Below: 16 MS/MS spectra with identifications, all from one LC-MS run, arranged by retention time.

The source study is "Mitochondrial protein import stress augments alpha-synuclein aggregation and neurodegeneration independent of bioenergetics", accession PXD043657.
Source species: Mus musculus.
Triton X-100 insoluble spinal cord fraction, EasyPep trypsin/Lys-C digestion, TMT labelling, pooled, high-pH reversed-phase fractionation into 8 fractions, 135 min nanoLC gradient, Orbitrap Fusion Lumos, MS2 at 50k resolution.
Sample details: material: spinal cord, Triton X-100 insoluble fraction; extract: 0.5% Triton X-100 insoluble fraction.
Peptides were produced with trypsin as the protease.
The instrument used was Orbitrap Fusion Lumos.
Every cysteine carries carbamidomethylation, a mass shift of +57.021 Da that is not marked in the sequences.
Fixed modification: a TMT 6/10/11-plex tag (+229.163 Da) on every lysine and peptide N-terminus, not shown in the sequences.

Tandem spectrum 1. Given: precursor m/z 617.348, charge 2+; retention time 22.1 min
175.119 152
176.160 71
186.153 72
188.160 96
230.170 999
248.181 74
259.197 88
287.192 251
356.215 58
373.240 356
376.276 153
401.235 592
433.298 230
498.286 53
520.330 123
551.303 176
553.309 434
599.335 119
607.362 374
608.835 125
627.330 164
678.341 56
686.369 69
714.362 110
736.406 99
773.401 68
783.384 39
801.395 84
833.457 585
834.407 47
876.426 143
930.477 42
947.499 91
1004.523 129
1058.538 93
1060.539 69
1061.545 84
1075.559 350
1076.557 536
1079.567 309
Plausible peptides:
- GNPESSGK | 0.99
Mods: only the fixed ones
Intensity explained: 62%
Assignments:
376.276,y1
433.298,y2
520.330,y3
607.362,y4
736.406,y5
833.457,y6
947.499,y7
287.192,b1
401.235,b2
498.286,b3
627.330,b4
714.362,b5
801.395,b6
930.477,y7-NH3
783.384,b6-H2O
259.197,a1
373.240,a2
599.335,a4
686.369,a5
773.401,a6
608.835,p-NH3 2+
230.170,tag ion

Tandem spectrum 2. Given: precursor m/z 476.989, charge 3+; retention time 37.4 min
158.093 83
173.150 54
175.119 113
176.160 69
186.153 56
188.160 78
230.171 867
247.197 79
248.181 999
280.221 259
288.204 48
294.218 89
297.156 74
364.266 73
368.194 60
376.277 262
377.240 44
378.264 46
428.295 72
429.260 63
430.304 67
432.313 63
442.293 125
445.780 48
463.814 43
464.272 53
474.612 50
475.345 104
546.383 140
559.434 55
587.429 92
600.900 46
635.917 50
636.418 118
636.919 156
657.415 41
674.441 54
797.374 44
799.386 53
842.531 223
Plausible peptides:
- KPAQAVK | 0.99
Mods: only the fixed ones
Intensity explained: 44%
Assignments:
376.277,y1
475.345,y2
546.383,y3
674.441,y4
842.531,y6
587.429,b1
294.218,b1 2+
378.264,b3 2+
442.293,b4 2+
657.415,y4-NH3
559.434,a1
297.156,internal-PAQ
368.194,internal-PAQA
230.171,tag ion

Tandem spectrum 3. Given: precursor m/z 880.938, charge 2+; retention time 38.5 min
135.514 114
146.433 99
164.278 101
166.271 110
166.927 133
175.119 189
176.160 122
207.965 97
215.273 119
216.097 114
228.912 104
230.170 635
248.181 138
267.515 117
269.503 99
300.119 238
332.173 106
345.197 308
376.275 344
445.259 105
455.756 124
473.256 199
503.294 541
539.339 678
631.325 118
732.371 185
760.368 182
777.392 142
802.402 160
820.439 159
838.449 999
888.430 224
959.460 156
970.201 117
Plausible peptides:
- DQSAEQAPSDLSQR | 0.99
Mods: only the fixed ones
Intensity explained: 44%
Assignments:
175.119,y1
503.294,y4
802.402,y7
345.197,b1
473.256,b2
631.325,b4
760.368,b5
888.430,b6
959.460,b7
445.259,a2
732.371,a5
300.119,internal-PSD
230.170,tag ion

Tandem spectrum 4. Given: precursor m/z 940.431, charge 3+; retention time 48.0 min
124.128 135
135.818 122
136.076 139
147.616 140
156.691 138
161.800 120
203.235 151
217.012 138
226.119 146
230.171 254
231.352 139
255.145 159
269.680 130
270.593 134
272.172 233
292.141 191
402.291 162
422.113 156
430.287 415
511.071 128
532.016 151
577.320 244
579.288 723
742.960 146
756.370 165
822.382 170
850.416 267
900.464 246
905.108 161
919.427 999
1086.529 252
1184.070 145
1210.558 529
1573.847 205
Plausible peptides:
- TVM[+15.9949]SGENADEASTAPGHPQDGSYPR | 0.90
Mods: oxidation on M3
Intensity explained: 66%
Assignments:
272.172,y2
579.288,y5
822.382,y7
919.427,y8
1210.558,y11
430.287,b2
577.320,b3
850.416,b6
255.145,y2-NH3
900.464,b7-CH4SO
1086.529,b9-CH4SO
402.291,a2
226.119,internal-PQ
292.141,internal-PGH
136.076,immonium Y
230.171,tag ion

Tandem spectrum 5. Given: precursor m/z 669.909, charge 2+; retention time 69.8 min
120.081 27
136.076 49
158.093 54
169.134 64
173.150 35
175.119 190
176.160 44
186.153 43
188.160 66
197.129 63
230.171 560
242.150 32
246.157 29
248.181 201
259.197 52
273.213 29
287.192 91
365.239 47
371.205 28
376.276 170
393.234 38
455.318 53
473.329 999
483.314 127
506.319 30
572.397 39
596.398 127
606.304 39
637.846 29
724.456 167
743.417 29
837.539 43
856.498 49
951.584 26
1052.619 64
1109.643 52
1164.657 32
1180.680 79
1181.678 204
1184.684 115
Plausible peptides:
- GPVLQLNNVR | 0.99
Mods: only the fixed ones
Intensity explained: 39%
Assignments:
175.119,y1
743.417,y6
856.498,y7
1052.619,y9
287.192,b1
483.314,b3
596.398,b4
724.456,b5
837.539,b6
951.584,b7
158.093,y1-NH3
371.205,y3-NH3
259.197,a1
455.318,a3
230.171,tag ion

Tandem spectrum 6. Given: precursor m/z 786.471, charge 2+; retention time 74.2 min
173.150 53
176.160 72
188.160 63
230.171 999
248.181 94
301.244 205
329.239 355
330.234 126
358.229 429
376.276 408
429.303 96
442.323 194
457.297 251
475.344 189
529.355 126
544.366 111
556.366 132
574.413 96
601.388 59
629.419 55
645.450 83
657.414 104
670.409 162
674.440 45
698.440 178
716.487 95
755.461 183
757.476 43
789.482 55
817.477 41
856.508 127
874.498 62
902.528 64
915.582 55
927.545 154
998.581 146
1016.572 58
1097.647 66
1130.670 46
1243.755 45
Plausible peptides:
- QVVNFGPGPAK | 0.99
Mods: only the fixed ones
Intensity explained: 58%
Assignments:
376.276,y1
544.366,y3
601.388,y4
698.440,y5
755.461,y6
902.528,y7
1016.572,y8
358.229,b1
457.297,b2
556.366,b3
670.409,b4
817.477,b5
874.498,b6
330.234,a1
429.303,a2
789.482,a5
230.171,tag ion
Probable second peptide in the scan: VLSQQAAAVVK (2+), giving b2 442.323, y2 475.344, b3 529.355, y3 574.413, y4 645.450, b4 657.414, y5 716.487, b6 856.508, y7 915.582, b7 927.545, b8 998.581, b9 1097.647, y9 1130.670, y10 1243.755

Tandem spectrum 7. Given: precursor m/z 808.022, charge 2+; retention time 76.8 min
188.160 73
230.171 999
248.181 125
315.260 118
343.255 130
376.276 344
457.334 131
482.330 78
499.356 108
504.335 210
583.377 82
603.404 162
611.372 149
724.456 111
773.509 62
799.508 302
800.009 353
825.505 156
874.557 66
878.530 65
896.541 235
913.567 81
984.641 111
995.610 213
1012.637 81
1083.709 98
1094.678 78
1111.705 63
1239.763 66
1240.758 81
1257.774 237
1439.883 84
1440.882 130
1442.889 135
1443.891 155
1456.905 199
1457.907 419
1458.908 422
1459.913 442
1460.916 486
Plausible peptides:
- IRELTAVVQK | 0.99
Mods: only the fixed ones
Intensity explained: 58%
Assignments:
376.276,y1
504.335,y2
603.404,y3
773.509,y5
874.557,y6
343.255,b1
499.356,b2
913.567,b6
1012.637,b7
1111.705,b8
1239.763,b9
482.330,b2-NH3
611.372,b3-NH3
724.456,b4-NH3
825.505,b5-NH3
896.541,b6-NH3
995.610,b7-NH3
1094.678,b8-NH3
315.260,a1
984.641,a7
1083.709,a8
799.508,p-NH3 2+
230.171,tag ion
800.009,p-NH3 2+ isotope
1240.758,b9 isotope

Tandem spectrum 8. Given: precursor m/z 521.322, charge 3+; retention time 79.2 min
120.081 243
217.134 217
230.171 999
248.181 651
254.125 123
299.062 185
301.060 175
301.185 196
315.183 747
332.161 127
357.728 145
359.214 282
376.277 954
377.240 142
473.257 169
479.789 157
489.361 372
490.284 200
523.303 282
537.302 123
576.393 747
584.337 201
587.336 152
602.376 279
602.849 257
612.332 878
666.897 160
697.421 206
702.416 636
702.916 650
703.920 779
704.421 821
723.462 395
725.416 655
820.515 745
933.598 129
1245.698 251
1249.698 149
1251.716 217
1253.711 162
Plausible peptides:
- ENRLPFSIK | 0.99
Mods: only the fixed ones
Intensity explained: 52%
Assignments:
376.277,y1
489.361,y2
576.393,y3
723.462,y4
820.515,y5
933.598,y6
602.376,y8 2+
359.214,b1
473.257,b2
315.183,b3 2+
537.302,b7 2+
612.332,b3-NH3
725.416,b4-NH3
332.161,internal-PFS
120.081,immonium F
230.171,tag ion

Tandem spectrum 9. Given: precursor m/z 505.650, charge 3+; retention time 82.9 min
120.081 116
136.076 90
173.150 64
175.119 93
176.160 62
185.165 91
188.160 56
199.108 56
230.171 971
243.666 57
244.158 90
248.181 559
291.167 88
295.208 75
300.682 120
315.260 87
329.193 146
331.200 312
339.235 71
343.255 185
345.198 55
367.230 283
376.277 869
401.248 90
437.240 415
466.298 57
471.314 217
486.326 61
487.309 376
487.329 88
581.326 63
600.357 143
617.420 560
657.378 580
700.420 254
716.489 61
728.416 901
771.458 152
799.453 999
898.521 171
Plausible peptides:
- IQEGAAVLQK | 0.99
Mods: only the fixed ones
Intensity explained: 68%
Assignments:
376.277,y1
617.420,y3
716.489,y4
343.255,b1
471.314,b2
600.357,b3
657.378,b4
728.416,b5
799.453,b6
898.521,b7
486.326,y2-H2O
487.309,y2-NH3
244.158,y2-NH3 2+
315.260,a1
700.420,a5
771.458,a6
230.171,tag ion

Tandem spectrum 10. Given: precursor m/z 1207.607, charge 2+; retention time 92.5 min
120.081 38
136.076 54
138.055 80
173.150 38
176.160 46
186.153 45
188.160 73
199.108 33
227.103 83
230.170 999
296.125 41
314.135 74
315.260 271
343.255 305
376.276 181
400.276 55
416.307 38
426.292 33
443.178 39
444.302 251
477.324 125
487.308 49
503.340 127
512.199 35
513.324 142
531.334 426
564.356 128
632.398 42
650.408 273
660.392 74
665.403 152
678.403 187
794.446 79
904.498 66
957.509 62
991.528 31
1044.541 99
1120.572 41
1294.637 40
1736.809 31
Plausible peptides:
- ITSFPESESYSYETSTK | 0.99
Mods: only the fixed ones
Intensity explained: 91%
Assignments:
376.276,y1
477.324,y2
564.356,y3
665.403,y4
794.446,y5
957.509,y6
1044.541,y7
1294.637,y9
1736.809,y13
343.255,b1
444.302,b2
531.334,b3
678.403,b4
904.498,b6
991.528,b7
1120.572,b8
426.292,b2-H2O
513.324,b3-H2O
660.392,b4-H2O
315.260,a1
416.307,a2
503.340,a3
650.408,a4
199.108,internal-PE-CO
227.103,internal-PE
296.125,internal-PES-H2O
314.135,internal-PES
443.178,internal-PESE
120.081,immonium F
136.076,immonium Y
230.170,tag ion

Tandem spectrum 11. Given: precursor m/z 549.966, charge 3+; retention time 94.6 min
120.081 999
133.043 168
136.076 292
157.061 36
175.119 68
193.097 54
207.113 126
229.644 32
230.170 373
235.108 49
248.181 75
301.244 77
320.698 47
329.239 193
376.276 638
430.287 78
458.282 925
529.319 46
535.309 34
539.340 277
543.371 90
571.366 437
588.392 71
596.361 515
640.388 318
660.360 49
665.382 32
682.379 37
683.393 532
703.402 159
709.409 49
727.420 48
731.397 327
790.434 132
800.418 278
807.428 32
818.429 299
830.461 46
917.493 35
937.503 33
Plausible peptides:
- VELCSFSGYK | 0.99
Mods: only the fixed ones
Intensity explained: 87%
Assignments:
376.276,y1
539.340,y2
596.361,y3
683.393,y4
830.461,y5
917.493,y6
329.239,b1
458.282,b2
571.366,b3
731.397,b4
818.429,b5
665.382,y4-H2O
800.418,b5-H2O
301.244,a1
430.287,a2
543.371,a3
703.402,a4
790.434,a5
207.113,internal-SF-CO
235.108,internal-SF
120.081,immonium F
133.043,immonium C(cam)
136.076,immonium Y
230.170,tag ion

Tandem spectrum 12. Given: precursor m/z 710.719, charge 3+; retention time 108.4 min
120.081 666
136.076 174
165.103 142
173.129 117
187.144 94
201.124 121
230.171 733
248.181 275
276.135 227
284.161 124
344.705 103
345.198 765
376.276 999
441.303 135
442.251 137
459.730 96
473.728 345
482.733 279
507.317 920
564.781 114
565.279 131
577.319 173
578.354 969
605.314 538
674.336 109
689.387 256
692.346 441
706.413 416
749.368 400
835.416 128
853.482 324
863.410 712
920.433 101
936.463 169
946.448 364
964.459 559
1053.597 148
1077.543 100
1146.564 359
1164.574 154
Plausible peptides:
- DPYSGNTISLFQAMK | 0.99
Mods: only the fixed ones
Intensity explained: 85%
Assignments:
376.276,y1
507.317,y2
578.354,y3
706.413,y4
853.482,y5
1053.597,y7
345.198,b1
442.251,b2
605.314,b3
692.346,b4
749.368,b5
863.410,b6
964.459,b7
1077.543,b8
1164.574,b9
689.387,y4-NH3
674.336,b4-H2O
946.448,b7-H2O
1146.564,b9-H2O
577.319,a3
835.416,a6
936.463,a7
173.129,internal-IS-CO
201.124,internal-IS
276.135,internal-FQ
120.081,immonium F
136.076,immonium Y
230.171,tag ion

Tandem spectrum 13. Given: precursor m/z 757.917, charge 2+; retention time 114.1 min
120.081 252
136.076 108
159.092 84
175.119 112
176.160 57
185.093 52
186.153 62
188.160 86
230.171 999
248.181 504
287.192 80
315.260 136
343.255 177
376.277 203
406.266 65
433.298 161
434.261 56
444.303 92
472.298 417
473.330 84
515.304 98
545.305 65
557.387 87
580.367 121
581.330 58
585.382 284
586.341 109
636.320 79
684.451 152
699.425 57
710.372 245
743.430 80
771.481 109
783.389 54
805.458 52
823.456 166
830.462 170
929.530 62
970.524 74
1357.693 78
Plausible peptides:
- GFFELFPSVSR | 0.99
Mods: only the fixed ones
Intensity explained: 37%
Assignments:
175.119,y1
545.305,y5
805.458,y7
287.192,b1
434.261,b2
581.330,b3
710.372,b4
823.456,b5
970.524,b6
406.266,a2
120.081,immonium F
230.171,tag ion
Probable second peptide in the scan: LELVSYFGK (2+), giving y1 376.277, y2 433.298, b2 472.298, y3 580.367, b3 585.382, b4 684.451, y4 743.430, b5 771.481, y5 830.462, y6 929.530

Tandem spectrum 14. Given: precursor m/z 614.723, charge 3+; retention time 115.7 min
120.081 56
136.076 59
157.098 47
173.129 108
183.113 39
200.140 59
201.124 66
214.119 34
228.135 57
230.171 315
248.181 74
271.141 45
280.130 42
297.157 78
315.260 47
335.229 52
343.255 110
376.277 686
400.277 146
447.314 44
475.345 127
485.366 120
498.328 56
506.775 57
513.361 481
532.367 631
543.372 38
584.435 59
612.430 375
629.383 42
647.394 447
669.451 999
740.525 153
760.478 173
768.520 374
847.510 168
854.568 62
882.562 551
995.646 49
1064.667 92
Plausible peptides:
- LGLVGVNLSLDGVK | 0.99
Mods: only the fixed ones
Intensity explained: 92%
Assignments:
376.277,y1
475.345,y2
532.367,y3
647.394,y4
760.478,y5
847.510,y6
343.255,b1
400.277,b2
513.361,b3
612.430,b4
669.451,b5
768.520,b6
882.562,b7
995.646,b8
629.383,y4-H2O
1064.667,b9-H2O
315.260,a1
485.366,a3
584.435,a4
740.525,a6
854.568,a7
157.098,internal-VG
173.129,internal-LS-CO
183.113,internal-LS-H2O
200.140,internal-NL-CO
201.124,internal-LS
214.119,internal-VN
228.135,internal-NL
271.141,internal-GVN
230.171,tag ion

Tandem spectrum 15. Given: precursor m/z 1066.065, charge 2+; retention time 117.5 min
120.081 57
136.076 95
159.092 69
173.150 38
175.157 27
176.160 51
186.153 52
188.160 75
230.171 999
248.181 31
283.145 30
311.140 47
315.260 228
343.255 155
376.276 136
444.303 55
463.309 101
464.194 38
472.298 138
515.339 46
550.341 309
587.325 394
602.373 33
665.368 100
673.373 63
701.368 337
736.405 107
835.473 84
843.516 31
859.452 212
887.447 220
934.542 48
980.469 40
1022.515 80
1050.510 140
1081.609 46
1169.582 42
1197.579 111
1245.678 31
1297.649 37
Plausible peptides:
- IEDNWYFVVADSSK | 0.99
Mods: only the fixed ones
Intensity explained: 90%
Assignments:
376.276,y1
463.309,y2
550.341,y3
665.368,y4
736.405,y5
835.473,y6
934.542,y7
1081.609,y8
343.255,b1
472.298,b2
587.325,b3
701.368,b4
887.447,b5
1050.510,b6
1197.579,b7
315.260,a1
444.303,a2
673.373,a4
859.452,a5
1022.515,a6
1169.582,a7
283.145,internal-YF-CO
311.140,internal-YF
464.194,internal-NWY
120.081,immonium F
136.076,immonium Y
159.092,immonium W
230.171,tag ion

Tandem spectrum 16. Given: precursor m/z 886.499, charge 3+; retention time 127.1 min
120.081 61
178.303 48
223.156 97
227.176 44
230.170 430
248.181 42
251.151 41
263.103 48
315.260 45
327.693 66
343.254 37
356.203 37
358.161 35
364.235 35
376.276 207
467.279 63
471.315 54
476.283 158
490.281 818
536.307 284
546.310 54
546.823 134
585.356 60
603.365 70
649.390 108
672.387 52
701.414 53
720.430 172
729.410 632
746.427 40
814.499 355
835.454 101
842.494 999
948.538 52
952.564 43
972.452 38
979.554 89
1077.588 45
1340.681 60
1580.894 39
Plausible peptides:
- LGANSGLHIIIFDEIDAICK | 0.99
Mods: only the fixed ones
Intensity explained: 89%
Assignments:
376.276,y1
536.307,y2
649.390,y3
720.430,y4
835.454,y5
948.538,y6
1077.588,y7
343.254,b1
471.315,b3
585.356,b4
672.387,b5
729.410,b6
842.494,b7
979.554,b8
490.281,b8 2+
546.823,b9 2+
603.365,b10 2+
1580.894,b13
315.260,a1
701.414,a6
814.499,a7
223.156,internal-LH-CO
227.176,internal-II
251.151,internal-LH
263.103,internal-FD
358.161,internal-DEI
364.235,internal-LHI
120.081,immonium F
230.170,tag ion